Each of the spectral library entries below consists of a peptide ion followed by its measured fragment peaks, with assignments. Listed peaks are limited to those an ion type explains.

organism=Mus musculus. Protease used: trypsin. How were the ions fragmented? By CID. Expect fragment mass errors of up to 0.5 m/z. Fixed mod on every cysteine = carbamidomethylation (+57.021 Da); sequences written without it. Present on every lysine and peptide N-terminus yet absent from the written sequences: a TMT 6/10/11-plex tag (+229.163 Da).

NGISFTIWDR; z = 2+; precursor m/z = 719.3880
{401.27, 45} b2 / {459.07, 43} y3-17 / {514.35, 97} b3 / {601.04, 43} b4 / {690.12, 51} y5 / {849.14, 89} b6
{850.12, 62} b6 13C / {962.21, 100} b7
Chance of being right: 0.99

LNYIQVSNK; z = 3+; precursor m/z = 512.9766
{338.86, 17} y4^2 / {367.43, 20} b4^2 / {376.32, 20} y1 / {377.31, 4} y1 13C / {431.43, 27} b5^2 / {481.00, 100} b6^2
{490.25, 24} y2 / {491.25, 9} y2 13C / {507.19, 65} precursor-18^3 / {524.46, 37} b7^2 / {577.23, 33} y3 / {578.17, 9} y3 13C
{620.34, 6} b3 / {676.25, 8} y4 / {804.46, 3} y5 / {861.38, 13} b5 / {862.30, 7} b5 13C
Chance of being right: 0.99

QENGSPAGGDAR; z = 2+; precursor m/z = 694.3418
{229.16, 2} y2-17 / {246.20, 38} y2 / {358.26, 5} b1 / {487.27, 9} b2 / {601.17, 5} b3 / {643.25, 6} y7
{658.26, 3} b4 / {685.61, 32} precursor-18^2 / {745.32, 16} b5 / {787.30, 3} y9 / {901.36, 9} y10 / {913.37, 5} b7
{970.39, 2} b8 / {1027.40, 2} b9 / {1030.32, 6} y11 / {1125.48, 4} b10-17 / {1142.54, 100} b10 / {1213.47, 4} b11
Chance of being right: 0.99